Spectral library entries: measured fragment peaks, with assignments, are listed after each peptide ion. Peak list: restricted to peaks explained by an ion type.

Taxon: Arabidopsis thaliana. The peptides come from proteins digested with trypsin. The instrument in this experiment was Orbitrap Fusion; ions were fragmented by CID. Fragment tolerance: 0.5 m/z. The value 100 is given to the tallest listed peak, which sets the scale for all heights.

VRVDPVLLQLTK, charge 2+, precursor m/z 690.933
(470.3, 100) b4
(649.4, 10) b6-NH3
(681.9, 77) precursor-H2O++
(892.6, 19) b8
(911.6, 82) y8
(912.6, 24) y8 13C
(1020.7, 22) b9
(1133.7, 23) b10
(1234.9, 13) b11
Estimated probability: 99%